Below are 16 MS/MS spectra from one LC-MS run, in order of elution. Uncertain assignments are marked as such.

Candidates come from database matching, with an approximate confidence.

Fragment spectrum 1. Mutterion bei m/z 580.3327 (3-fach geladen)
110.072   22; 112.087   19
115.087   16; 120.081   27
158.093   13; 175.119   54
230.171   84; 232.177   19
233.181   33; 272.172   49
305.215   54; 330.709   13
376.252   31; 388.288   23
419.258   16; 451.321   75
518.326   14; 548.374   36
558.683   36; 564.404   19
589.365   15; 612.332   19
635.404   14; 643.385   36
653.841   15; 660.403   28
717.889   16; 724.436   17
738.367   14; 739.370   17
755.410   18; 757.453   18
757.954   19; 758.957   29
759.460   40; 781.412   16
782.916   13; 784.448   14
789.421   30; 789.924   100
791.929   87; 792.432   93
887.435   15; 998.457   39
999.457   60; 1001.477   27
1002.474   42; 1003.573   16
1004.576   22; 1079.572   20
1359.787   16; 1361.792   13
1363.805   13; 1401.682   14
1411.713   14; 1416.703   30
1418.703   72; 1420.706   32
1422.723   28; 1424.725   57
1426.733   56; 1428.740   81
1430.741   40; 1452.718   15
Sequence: (tmtpro)-AQRPEEC(cam)LK(tmtpro)
Chance of being right: 0.90
Chemical formula: C62[13C]14H129N17[15N]4O22S; Intensity explained: 14%; Taxon: Homo sapiens; Observed mass: 1737.976 Da
Peak labels: 112.087 immonium R-NH3 | 305.215 whole tag | 330.709 b3++ | 376.252 b1 | 451.321 y1 | 564.404 y2 | 643.385 b3-NH3 | 724.436 y3 | 1079.572 y6

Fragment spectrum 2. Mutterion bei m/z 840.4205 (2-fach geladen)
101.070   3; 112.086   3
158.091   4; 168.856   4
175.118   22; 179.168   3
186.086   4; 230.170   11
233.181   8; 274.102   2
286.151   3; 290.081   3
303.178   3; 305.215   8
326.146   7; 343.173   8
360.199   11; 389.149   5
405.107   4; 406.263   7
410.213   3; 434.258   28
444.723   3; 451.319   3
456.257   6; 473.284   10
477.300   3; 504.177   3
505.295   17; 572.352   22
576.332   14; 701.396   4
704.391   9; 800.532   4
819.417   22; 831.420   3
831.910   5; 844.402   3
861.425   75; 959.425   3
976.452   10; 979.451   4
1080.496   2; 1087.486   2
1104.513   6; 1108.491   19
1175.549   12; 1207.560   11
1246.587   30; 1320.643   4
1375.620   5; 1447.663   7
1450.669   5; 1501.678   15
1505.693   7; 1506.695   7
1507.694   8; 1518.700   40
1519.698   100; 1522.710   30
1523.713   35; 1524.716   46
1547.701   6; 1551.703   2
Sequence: (tmtpro)-EAAQDC(cam)EVLGQR
Chance of being right: 0.99
Chemical formula: C62[13C]7H115N19[15N]2O25S; Intensity explained: 53%; Taxon: Homo sapiens; Observed mass: 1678.826 Da
Peak labels: 101.070 immonium Q | 112.086 immonium R-NH3 | 158.091 y1-NH3 | 175.118 y1 | 186.086 GQ internal | 286.151 y2-NH3 | 290.081 C(cam)E internal | 303.178 y2 | 305.215 whole tag | 343.173 y3-NH3 | 360.199 y3 | 389.149 C(cam)EV internal | 405.107 DC(cam)E internal | 406.263 a1 | 434.258 b1 | 456.257 y4-NH3 | 473.284 y4 | 477.300 a2 | 504.177 DC(cam)EV internal | 505.295 b2 | 572.352 y5 | 576.332 b3 | 701.396 y6 | 704.391 b4 | 819.417 b5 | 831.420 precursor-H2O++ | 831.910 precursor-NH3++ | 844.402 y7-NH3 | 861.425 y7 | 959.425 y8-NH3 | 976.452 y8 | 979.451 b6 | 1080.496 a7 | 1087.486 y9-NH3 | 1104.513 y9 | 1108.491 b7 | 1175.549 y10 | 1207.560 b8 | 1246.587 y11 | 1320.643 b9

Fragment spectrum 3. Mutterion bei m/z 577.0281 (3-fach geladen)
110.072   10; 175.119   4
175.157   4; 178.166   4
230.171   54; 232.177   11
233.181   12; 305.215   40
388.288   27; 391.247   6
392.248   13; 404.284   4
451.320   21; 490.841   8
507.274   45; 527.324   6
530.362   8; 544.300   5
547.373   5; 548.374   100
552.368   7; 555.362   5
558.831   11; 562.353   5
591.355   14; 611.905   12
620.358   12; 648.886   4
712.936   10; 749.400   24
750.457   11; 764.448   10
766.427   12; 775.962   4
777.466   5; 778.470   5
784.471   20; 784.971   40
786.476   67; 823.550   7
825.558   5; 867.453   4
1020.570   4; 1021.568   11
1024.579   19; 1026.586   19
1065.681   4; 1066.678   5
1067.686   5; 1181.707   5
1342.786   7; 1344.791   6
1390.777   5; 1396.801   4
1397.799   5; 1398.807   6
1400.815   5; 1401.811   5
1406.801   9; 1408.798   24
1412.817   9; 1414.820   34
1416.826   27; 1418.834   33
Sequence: (tmtpro)-SDIEK(tmtpro)PK(tmtpro)
Chance of being right: 0.99
Chemical formula: C59[13C]21H136N12[15N]6O22; Intensity explained: 33%; Taxon: Homo sapiens; Observed mass: 1728.062 Da
Peak labels: 305.215 whole tag | 392.248 b1 | 451.320 y1 | 490.841 y3++ | 507.274 b2 | 530.362 y2-H2O | 548.374 y2 | 555.362 y4++ | 591.355 b5++ | 611.905 y5++ | 620.358 b3 | 749.400 b4 | 1181.707 b5

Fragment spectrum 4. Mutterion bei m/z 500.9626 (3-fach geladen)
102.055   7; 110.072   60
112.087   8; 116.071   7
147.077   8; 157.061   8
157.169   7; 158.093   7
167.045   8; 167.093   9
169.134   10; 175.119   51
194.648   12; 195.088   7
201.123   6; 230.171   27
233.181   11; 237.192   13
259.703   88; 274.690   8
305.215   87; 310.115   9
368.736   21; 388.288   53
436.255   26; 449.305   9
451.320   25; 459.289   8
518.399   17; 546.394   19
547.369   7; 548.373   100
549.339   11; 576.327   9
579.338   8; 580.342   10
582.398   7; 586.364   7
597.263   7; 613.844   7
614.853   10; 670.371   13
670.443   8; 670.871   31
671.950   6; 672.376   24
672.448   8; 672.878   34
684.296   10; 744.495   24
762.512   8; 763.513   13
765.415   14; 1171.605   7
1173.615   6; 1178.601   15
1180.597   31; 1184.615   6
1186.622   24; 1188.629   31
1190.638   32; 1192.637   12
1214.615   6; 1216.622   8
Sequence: (tmtpro)-MLTDK(tmtpro)ER
Chance of being right: 0.90
Chemical formula: C52[13C]14H115N13[15N]4O19S; Intensity explained: 20%; Taxon: Homo sapiens; Observed mass: 1499.866 Da
Peak labels: 102.055 immonium E | 112.087 immonium R-NH3 | 158.093 y1-NH3 | 175.119 y1 | 305.215 whole tag | 368.736 y3++ | 436.255 b1 | 549.339 b2 | 765.415 b4

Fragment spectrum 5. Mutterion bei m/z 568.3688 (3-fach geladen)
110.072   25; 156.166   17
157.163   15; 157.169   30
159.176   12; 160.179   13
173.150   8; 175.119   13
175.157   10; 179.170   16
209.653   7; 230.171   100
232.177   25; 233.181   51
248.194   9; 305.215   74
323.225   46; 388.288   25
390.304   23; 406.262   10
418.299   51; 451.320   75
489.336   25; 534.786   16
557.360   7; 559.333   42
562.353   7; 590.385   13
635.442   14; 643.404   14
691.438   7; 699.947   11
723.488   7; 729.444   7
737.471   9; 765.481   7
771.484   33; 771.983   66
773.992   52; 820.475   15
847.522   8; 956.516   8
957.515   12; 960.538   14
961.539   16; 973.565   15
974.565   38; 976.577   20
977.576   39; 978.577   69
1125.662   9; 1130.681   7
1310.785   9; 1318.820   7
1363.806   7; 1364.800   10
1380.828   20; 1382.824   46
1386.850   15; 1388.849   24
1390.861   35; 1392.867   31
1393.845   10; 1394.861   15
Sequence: (tmtpro)-LATTEK(tmtpro)K(tmtpro)
Chance of being right: 0.99
Chemical formula: C58[13C]21H138N12[15N]6O21; Intensity explained: 20%; Taxon: Homo sapiens; Observed mass: 1702.085 Da
Peak labels: 305.215 whole tag | 390.304 a1 | 418.299 b1 | 451.320 y1 | 489.336 b2 | 557.360 y4++ | 590.385 b3 | 643.404 y6++ | 691.438 b4 | 820.475 b5

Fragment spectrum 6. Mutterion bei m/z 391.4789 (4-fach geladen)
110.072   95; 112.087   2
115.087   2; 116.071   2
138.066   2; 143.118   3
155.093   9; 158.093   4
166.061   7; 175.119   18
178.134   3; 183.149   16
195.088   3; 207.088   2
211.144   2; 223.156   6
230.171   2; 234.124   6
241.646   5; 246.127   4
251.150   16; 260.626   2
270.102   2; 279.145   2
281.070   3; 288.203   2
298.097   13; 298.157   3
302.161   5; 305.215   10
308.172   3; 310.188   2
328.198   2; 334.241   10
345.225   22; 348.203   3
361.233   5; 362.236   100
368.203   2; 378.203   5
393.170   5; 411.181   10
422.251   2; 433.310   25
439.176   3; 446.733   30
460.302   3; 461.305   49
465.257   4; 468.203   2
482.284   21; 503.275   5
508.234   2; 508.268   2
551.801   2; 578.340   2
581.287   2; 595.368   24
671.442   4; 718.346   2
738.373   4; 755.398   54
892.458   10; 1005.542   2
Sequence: (tmtpro)-GVPLHC(cam)LHGLR
Chance of being right: 0.99
Chemical formula: C63[13C]7H116N20[15N]2O16S; Intensity explained: 88%; Taxon: Homo sapiens; Observed mass: 1561.886 Da
Peak labels: 110.072 immonium H | 112.087 immonium R-NH3 | 158.093 y1-NH3 | 175.119 y1 | 183.149 PL-CO internal | 195.088 HG internal | 211.144 PL internal | 223.156 LH-CO internal | 241.646 y4++ | 251.150 LH internal | 270.102 HC(cam)-CO internal | 288.203 y2 | 298.097 HC(cam) internal | 298.157 y7+++ | 305.215 whole tag | 308.172 LHG internal | 328.198 y3-NH3 | 334.241 a1 | 345.225 y3 | 348.203 PLH internal | 362.236 b1 | 368.203 y9+++ | 378.203 y6++ | 411.181 LHC(cam) internal | 433.310 a2 | 446.733 y7++ | 461.305 b2 | 465.257 y4-NH3 | 468.203 C(cam)LHG internal | 482.284 y4 | 503.275 y8++ | 508.234 PLHC(cam) internal | 551.801 y9++ | 578.340 y5-NH3 | 595.368 y5 | 671.442 b4 | 738.373 y6-NH3 | 755.398 y6 | 892.458 y7 | 1005.542 y8

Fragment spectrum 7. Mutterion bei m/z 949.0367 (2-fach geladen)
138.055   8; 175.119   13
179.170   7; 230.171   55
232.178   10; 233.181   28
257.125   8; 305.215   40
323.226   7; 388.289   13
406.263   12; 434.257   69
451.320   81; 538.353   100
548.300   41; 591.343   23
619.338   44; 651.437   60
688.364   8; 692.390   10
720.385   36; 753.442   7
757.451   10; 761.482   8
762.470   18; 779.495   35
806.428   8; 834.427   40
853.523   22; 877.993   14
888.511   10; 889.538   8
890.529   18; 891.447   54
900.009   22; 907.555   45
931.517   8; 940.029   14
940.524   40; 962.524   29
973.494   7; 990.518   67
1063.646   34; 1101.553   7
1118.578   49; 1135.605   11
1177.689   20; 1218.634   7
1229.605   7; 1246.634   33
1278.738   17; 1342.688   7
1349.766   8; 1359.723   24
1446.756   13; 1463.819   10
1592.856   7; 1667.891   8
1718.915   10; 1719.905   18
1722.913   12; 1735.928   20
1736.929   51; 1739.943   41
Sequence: (tmtpro)-ENATNGVQQLSK(tmtpro)
Chance of being right: 0.99
Chemical formula: C68[13C]14H139N19[15N]4O27; Intensity explained: 73%; Taxon: Homo sapiens; Observed mass: 1896.059 Da
Peak labels: 257.125 QQ internal | 305.215 whole tag | 406.263 a1 | 434.257 b1 | 451.320 y1 | 538.353 y2 | 548.300 b2 | 591.343 a3 | 619.338 b3 | 651.437 y3 | 692.390 a4 | 720.385 b4 | 761.482 y4-H2O | 762.470 y4-NH3 | 779.495 y4 | 806.428 a5 | 834.427 b5 | 889.538 y5-H2O | 890.529 y5-NH3 | 891.447 b6 | 907.555 y5 | 940.029 precursor-H2O++ | 940.524 precursor-NH3++ | 962.524 a7 | 973.494 b7-NH3 | 990.518 b7 | 1063.646 y7 | 1101.553 b8-NH3 | 1118.578 b8 | 1177.689 y8 | 1218.634 a9 | 1229.605 b9-NH3 | 1246.634 b9 | 1278.738 y9 | 1342.688 b10-NH3 | 1349.766 y10 | 1359.723 b10 | 1446.756 b11 | 1463.819 y11

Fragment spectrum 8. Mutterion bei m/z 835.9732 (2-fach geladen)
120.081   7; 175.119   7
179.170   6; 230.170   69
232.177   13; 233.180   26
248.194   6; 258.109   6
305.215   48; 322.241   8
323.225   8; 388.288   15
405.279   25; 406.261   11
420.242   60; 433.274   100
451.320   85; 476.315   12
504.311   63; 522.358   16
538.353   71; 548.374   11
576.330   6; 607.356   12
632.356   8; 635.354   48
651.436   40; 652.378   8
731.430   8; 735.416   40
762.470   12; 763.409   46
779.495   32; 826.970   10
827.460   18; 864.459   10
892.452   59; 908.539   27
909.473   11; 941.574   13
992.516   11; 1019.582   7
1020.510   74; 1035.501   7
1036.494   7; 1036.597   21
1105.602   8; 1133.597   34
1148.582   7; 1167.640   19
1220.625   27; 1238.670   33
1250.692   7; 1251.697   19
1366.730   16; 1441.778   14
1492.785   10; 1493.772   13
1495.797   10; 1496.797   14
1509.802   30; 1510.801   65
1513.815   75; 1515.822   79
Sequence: (tmtpro)-QAMQEQLSK(tmtpro)
Chance of being right: 0.99
Chemical formula: C59[13C]14H125N15[15N]4O22S; Intensity explained: 59%; Taxon: Homo sapiens; Observed mass: 1669.932 Da
Peak labels: 258.109 QE internal | 305.215 whole tag | 405.279 a1 | 433.274 b1 | 451.320 y1 | 476.315 a2 | 504.311 b2 | 538.353 y2 | 607.356 a3 | 635.354 b3 | 651.436 y3 | 735.416 a4 | 762.470 y4-NH3 | 763.409 b4 | 779.495 y4 | 826.970 precursor-H2O++ | 827.460 precursor-NH3++ | 864.459 a5 | 892.452 b5 | 908.539 y5 | 992.516 a6 | 1020.510 b6 | 1036.597 y6 | 1105.602 a7 | 1133.597 b7 | 1167.640 y7 | 1220.625 b8 | 1238.670 y8

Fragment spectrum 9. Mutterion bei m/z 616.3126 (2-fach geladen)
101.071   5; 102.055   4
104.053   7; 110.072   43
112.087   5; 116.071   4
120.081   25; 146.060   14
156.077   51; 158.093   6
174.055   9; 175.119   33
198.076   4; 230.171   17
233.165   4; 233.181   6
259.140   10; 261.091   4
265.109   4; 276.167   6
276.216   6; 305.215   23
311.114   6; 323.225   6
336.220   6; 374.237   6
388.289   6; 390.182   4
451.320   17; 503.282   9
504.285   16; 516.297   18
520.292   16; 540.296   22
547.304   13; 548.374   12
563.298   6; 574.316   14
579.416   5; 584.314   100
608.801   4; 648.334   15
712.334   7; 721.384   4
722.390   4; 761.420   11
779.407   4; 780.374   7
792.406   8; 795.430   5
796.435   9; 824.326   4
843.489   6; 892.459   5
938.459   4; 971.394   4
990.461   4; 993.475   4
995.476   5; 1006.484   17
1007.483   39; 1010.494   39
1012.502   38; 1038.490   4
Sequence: (tmtpro)-M(ox)MEIMTR
Chance of being right: 0.85
Chemical formula: C44[13C]7H91N11[15N]2O15S3; Intensity explained: 31%; Taxon: Homo sapiens; Observed mass: 1230.611 Da
Peak labels: 102.055 immonium E | 104.053 immonium M | 112.087 immonium R-NH3 | 158.093 y1-NH3 | 175.119 y1 | 259.140 y2-NH3 | 276.167 y2 | 305.215 whole tag | 390.182 y3-NH3 | 520.292 y4 | 584.314 precursor-CH4SO++ | 648.334 b3-CH4SO | 712.334 b3 | 761.420 b4-CH4SO | 780.374 y6 | 892.459 b5-CH4SO

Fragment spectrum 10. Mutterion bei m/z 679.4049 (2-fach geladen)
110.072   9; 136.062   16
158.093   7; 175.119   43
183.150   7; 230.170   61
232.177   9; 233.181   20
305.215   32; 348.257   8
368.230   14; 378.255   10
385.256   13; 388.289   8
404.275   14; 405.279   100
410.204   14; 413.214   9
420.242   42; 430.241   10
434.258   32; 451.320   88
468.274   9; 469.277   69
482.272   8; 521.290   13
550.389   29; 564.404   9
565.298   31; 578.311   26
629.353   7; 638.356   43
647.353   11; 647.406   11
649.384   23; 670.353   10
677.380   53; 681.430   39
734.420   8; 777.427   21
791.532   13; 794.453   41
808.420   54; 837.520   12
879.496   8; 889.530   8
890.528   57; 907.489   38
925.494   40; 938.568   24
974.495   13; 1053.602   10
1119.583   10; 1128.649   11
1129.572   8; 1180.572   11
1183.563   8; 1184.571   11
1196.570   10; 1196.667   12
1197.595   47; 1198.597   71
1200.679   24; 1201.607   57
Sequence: (tmtpro)-DTGVMVK(tmtpro)
Chance of being right: 0.99
Chemical formula: C47[13C]14H106N10[15N]4O17S; Intensity explained: 30%; Taxon: Homo sapiens; Observed mass: 1356.795 Da
Peak labels: 305.215 whole tag | 420.242 b1 | 451.320 y1 | 521.290 b2 | 550.389 y2 | 578.311 b3 | 649.384 a4 | 677.380 b4 | 681.430 y3 | 808.420 b5 | 837.520 y5 | 879.496 a6 | 907.489 b6 | 938.568 y6

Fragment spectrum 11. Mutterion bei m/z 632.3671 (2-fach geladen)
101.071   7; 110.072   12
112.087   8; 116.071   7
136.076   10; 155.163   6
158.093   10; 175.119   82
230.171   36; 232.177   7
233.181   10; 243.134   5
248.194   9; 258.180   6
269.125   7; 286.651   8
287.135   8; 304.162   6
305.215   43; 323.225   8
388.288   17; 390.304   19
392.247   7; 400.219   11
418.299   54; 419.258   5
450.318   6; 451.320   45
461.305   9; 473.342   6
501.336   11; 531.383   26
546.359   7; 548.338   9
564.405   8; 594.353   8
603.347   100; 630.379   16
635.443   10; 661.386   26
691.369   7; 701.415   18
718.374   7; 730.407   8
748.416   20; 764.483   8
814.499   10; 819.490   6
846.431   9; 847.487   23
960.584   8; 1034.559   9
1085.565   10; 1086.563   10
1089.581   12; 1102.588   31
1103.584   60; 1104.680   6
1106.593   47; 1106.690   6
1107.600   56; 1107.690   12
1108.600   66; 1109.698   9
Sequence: (tmtpro)-LQDSVLER
Chance of being right: 0.99
Chemical formula: C48[13C]7H95N13[15N]2O18; Intensity explained: 39%; Taxon: Homo sapiens; Observed mass: 1262.720 Da
Peak labels: 101.071 immonium Q | 112.087 immonium R-NH3 | 158.093 y1-NH3 | 175.119 y1 | 287.135 y2-NH3 | 304.162 y2 | 305.215 whole tag | 390.304 a1 | 400.219 y3-NH3 | 418.299 b1 | 546.359 b2 | 603.347 y5 | 661.386 b3 | 718.374 y6 | 730.407 b4-H2O | 748.416 b4 | 819.490 a5 | 846.431 y7 | 847.487 b5

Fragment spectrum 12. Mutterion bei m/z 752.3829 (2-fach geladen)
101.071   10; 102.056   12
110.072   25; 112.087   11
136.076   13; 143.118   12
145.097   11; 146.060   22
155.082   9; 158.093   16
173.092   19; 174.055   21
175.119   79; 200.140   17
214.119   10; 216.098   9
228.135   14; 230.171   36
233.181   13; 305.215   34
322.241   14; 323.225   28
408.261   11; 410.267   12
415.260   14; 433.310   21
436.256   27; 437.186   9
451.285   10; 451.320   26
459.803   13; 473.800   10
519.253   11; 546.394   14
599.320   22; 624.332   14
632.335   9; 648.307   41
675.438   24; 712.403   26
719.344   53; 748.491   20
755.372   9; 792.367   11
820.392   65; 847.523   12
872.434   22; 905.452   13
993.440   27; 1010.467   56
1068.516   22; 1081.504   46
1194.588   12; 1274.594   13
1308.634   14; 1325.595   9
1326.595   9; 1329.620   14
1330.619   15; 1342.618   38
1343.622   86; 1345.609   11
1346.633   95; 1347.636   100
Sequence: (tmtpro)-MYLC(cam)LSQER
Chance of being right: 0.99
Chemical formula: C58[13C]7H107N15[15N]2O19S2; Intensity explained: 23%; Taxon: Homo sapiens; Observed mass: 1502.751 Da
Peak labels: 101.071 immonium Q | 102.056 immonium E | 112.087 immonium R-NH3 | 136.076 immonium Y | 158.093 y1-NH3 | 175.119 y1 | 305.215 whole tag | 408.261 a1 | 436.256 b1 | 519.253 y4 | 599.320 b2 | 632.335 y5 | 712.403 b3 | 792.367 y6 | 872.434 b4 | 905.452 y7 | 1068.516 y8

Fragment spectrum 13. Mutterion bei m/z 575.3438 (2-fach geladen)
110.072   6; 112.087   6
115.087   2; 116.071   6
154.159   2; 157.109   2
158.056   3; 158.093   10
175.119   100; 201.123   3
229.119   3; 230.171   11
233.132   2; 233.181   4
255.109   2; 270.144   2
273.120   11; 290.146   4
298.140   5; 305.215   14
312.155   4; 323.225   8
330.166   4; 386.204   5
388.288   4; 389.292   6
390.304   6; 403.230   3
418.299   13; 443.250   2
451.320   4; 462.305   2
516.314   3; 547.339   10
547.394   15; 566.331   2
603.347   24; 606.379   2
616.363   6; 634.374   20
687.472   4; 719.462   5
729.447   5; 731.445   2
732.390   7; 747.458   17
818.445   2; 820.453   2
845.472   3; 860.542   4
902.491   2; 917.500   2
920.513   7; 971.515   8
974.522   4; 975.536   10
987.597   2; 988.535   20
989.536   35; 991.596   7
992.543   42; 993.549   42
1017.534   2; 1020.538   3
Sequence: (tmtpro)-IESLIDR
Chance of being right: 0.80
Competing matches: (tmtpro)-IESLLDR (0.20)
Observed mass: 1148.673 Da
Peak labels for the first candidate: 112.087 immonium R-NH3 | 157.109 y1-H2O | 158.093 y1-NH3 | 175.119 y1 | 201.123 SL internal | 229.119 ID internal | 273.120 y2-NH3 | 290.146 y2 | 305.215 whole tag | 312.155 ESL-H2O internal | 330.166 ESL internal | 386.204 y3-NH3 | 390.304 a1 | 403.230 y3 | 418.299 b1 | 443.250 ESLI internal | 516.314 y4 | 547.339 b2 | 603.347 y5 | 606.379 a3 | 616.363 b3-H2O | 634.374 b3 | 719.462 a4 | 729.447 b4-H2O | 732.390 y6 | 747.458 b4 | 860.542 b5

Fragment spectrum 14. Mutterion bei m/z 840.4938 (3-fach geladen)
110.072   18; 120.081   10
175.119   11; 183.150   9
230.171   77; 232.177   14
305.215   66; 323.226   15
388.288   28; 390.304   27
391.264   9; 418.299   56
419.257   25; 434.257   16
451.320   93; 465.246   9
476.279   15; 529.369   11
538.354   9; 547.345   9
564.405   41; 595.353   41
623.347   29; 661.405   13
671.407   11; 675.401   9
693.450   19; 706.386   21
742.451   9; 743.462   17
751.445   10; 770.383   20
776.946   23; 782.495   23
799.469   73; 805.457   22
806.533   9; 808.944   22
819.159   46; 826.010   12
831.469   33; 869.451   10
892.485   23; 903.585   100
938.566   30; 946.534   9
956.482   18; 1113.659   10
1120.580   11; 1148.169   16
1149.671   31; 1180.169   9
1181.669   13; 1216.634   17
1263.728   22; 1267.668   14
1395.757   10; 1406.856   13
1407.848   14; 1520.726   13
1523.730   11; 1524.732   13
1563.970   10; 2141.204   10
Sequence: (tmtpro)-NGFM(ox)VSPMK(tmtpro)PLEIK(tmtpro)
Chance of being right: 0.99
Chemical formula: C96[13C]21H194N20[15N]6O29S2; Intensity explained: 49%; Taxon: Homo sapiens; Observed mass: 2518.460 Da
Peak labels: 120.081 immonium F | 305.215 whole tag | 391.264 a1 | 419.257 b1 | 451.320 y1 | 476.279 b2 | 564.405 y2 | 595.353 a3 | 623.347 b3 | 661.405 PMK(tmtpro) internal | 693.450 y3 | 706.386 b4-CH4SO | 770.383 b4 | 782.495 y8++ | 805.457 b5-CH4SO | 806.533 y4 | 808.944 b9++ | 819.159 precursor-CH4SO+++ | 826.010 y9++ | 869.451 b5 | 892.485 b6-CH4SO | 903.585 y5 | 956.482 b6 | 1120.580 b8-CH4SO | 1563.970 y8

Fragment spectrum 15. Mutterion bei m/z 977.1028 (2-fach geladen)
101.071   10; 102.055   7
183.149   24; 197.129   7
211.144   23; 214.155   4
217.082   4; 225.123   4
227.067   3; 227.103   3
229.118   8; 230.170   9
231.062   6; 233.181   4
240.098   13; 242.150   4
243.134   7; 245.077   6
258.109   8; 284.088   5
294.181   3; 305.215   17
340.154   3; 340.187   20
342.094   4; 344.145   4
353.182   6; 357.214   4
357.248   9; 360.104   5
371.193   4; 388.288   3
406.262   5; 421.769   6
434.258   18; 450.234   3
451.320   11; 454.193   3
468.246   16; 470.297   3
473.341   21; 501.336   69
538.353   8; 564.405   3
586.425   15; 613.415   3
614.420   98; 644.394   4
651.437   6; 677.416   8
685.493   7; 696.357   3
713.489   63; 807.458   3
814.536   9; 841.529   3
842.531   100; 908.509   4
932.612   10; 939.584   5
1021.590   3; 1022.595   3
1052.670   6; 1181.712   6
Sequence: (tmtpro)-EPIYTLPAIISK(tmtpro)
Chance of being right: 0.90
Chemical formula: C80[13C]14H155N15[15N]4O24; Intensity explained: 13%; Taxon: Homo sapiens; Observed mass: 1952.191 Da
Peak labels: 102.055 immonium E | 305.215 whole tag | 406.262 a1 | 434.258 b1 | 451.320 y1 | 538.353 y2 | 644.394 b3 | 651.437 y3 | 807.458 b4 | 908.509 b5 | 932.612 y6 | 1021.590 b6 | 1022.595 b6 M+1

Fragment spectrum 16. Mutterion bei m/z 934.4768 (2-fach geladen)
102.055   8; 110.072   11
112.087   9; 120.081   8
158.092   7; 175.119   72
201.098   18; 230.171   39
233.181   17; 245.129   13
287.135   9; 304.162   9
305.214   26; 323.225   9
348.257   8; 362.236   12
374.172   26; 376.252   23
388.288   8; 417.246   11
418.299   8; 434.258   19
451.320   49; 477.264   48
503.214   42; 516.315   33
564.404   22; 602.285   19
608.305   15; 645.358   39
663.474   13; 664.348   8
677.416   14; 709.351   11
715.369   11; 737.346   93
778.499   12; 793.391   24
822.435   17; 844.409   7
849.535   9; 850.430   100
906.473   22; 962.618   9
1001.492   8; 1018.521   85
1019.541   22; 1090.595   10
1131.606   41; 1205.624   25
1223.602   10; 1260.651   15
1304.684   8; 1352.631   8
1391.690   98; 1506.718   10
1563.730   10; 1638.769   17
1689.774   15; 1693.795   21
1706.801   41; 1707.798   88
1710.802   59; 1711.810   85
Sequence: (tmtpro)-GDMEIPFEEVLER
Chance of being right: 0.99
Chemical formula: C76[13C]7H131N17[15N]2O27S; Intensity explained: 55%; Taxon: Homo sapiens; Observed mass: 1866.939 Da
Peak labels: 102.055 immonium E | 112.087 immonium R-NH3 | 120.081 immonium F | 158.092 y1-NH3 | 175.119 y1 | 245.129 PF internal | 287.135 y2-NH3 | 304.162 y2 | 305.214 whole tag | 362.236 b1 | 374.172 PFE internal | 417.246 y3 | 477.264 b2 | 503.214 PFEE internal | 516.315 y4 | 602.285 PFEEV internal | 608.305 b3 | 645.358 y5 | 709.351 a4 | 715.369 PFEEVL internal | 737.346 b4 | 822.435 a5 | 850.430 b5 | 1001.492 y8-NH3 | 1018.521 y8 | 1131.606 y9 | 1223.602 b8 | 1260.651 y10 | 1352.631 b9 | 1391.690 y11 | 1506.718 y12

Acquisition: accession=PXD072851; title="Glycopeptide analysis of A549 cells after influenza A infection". Conditions of this sample: organism: Homo sapiens; influenza A virus; strain: A549; material: cells; fraction: F13. Proteolytic enzyme: trypsin. Fragmentation = HCD.